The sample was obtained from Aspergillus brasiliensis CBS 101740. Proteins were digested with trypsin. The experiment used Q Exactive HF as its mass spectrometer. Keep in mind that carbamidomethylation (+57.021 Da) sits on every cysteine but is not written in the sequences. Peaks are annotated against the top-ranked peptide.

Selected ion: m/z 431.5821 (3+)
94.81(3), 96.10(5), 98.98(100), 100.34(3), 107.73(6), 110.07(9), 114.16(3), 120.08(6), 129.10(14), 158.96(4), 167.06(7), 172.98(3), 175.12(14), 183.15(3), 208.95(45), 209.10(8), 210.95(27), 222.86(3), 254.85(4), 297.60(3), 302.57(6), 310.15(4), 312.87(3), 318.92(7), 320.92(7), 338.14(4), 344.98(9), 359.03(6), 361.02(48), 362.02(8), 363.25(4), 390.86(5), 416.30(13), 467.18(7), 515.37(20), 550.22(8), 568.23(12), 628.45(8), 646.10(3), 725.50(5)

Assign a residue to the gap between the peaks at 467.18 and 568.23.
The gap comes to 101.05. The residue that fits is threonine (T), residue mass 101.05.

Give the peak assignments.
y1 (175.12), y3 (416.30), y4 (515.37), y5 (628.45), y6 (725.50), y6++ (363.25), b2 (209.10), b3 (338.14), b4 (467.18), b5 (568.23), b5-H2O (550.22), a3 (310.15), H immonium (110.07)

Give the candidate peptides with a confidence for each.
HAEETPLVLKR - 0.99

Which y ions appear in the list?
y1, y3, y4, y5 and y6.

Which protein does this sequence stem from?
26S proteasome regulatory subunit RPN2 (ASPBRDRAFT_605661, A0A1L9UHK3), residues 186 to 196.